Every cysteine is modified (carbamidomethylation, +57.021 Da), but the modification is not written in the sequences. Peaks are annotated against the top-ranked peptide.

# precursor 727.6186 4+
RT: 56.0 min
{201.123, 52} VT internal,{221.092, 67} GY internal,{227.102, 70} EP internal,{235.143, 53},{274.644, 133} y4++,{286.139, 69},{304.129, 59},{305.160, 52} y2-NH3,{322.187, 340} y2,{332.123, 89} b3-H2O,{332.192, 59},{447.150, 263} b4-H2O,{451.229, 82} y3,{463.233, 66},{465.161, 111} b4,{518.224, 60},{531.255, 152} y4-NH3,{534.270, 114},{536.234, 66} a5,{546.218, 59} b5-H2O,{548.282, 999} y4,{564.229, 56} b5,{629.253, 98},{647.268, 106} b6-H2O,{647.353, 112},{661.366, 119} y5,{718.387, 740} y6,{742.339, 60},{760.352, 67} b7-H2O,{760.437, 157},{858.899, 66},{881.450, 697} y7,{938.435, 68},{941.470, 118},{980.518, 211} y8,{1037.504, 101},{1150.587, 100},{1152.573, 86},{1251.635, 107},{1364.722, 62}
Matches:
- EGYDVTIFEALHEPGGVLVYGIPEFR (0.90)
Chemical formula: C136H199N31O40; Theoretical neutral mass: 2906.4491 Da; Precursor mass error: -1.3 ppm; Share of listed intensity explained: 74%; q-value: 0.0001; Species: Tepidimicrobium xylanilyticum; Order taken from the database: E1-D4, T6-L18, F25-R26

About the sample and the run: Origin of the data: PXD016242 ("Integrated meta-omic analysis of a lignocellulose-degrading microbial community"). Recorded for this sample: organism: SEM1b microbial consortium (Ruminiclostridium thermocellum, Coprothermobacter proteolyticus, Methanothermobacter thermautotrophicus and others); material: cells from culture; medium: spruce cellulose medium; time: 18 h. Peptides were produced with trypsin as the protease. Run on Q Exactive, fragmented with HCD.